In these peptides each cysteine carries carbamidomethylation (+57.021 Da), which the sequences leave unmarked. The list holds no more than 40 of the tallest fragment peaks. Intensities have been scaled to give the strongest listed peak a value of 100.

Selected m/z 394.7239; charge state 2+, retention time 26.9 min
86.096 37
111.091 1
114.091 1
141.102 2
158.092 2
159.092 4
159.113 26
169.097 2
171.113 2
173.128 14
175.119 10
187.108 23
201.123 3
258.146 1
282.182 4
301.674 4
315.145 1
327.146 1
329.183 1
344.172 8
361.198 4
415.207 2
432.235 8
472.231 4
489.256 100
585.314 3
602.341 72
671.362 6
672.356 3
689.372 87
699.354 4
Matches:
- VSIGAWR (almost certain, 99%)
Calculated mass: 787.4341 Da | Precursor error: -1.0 ppm | Bonds covered: 6 of 6 | Organism: Ferrimicrobium acidiphilum | Neutral mass: 787.433 Da
Interpreted peaks:
imm. L/I	86.096
y1-17	158.092
imm. W	159.092
a2	159.113
b2-18	169.097
internal IG	171.113
internal SI-28	173.128
y1	175.119
b2	187.108
internal SI	201.123
internal SIG	258.146
b3-18	282.182
y5^2+	301.674
internal GAW	315.145
internal SIGA	329.183
y2-17	344.172
y2	361.198
y3-17	415.207
y3	432.235
y4-17	472.231
y4	489.256
y5-17	585.314
y5	602.341
y6-18	671.362
y6	689.372

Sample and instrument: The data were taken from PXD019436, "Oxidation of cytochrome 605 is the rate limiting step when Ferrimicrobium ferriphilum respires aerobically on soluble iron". The material is from Ferrimicrobium acidiphilum DSM 19497. Experimental condition: strain: DSM 19497; material: cells. Digested with trypsin. Instrument: Orbitrap Fusion (fragmentation by HCD).